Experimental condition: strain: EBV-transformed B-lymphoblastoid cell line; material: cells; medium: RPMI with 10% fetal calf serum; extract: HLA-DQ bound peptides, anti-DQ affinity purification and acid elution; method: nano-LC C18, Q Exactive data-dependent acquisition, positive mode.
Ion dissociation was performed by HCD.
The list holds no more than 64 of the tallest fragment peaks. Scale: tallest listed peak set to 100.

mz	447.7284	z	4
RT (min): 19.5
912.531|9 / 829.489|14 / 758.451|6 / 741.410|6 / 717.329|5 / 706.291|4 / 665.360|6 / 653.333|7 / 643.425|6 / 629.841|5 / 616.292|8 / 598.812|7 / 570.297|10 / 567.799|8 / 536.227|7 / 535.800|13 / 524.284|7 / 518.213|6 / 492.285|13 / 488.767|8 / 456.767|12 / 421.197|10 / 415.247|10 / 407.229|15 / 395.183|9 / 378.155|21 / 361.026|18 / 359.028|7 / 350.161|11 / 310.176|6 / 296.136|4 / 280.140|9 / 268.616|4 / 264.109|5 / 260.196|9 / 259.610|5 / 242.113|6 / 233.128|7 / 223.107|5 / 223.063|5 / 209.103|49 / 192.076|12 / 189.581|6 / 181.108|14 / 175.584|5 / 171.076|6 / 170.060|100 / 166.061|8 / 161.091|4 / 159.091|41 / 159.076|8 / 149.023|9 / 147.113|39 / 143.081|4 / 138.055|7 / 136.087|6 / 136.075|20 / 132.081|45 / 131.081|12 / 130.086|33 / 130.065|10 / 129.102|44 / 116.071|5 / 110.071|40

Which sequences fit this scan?
WAHASTSAM(+15.99)ADRINIK [99%]

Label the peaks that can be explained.
- 129.102: y(1)-H2O+
- 159.091: imm. W
- 110.071: imm. H
- 147.113: y(1)+
- 130.086: y(1)-NH3+
- 829.489: y(7)+
- 535.800: y(10)-CH4SO++
- 492.285: y(9)-CH4SO++
- 456.767: y(8)-CH4SO++
- 415.247: y(7)++
- 280.140: int AHA
- 912.531: y(8)-CH4SO+
- 395.183: b(3)+
- 260.196: y(2)+
- 488.767: y(8)++
- 567.799: y(10)++
- 653.333: y(12)-NH3++
- 524.284: y(9)++
- 643.425: y(5)+
- 758.451: y(6)+
- 296.136: int HAS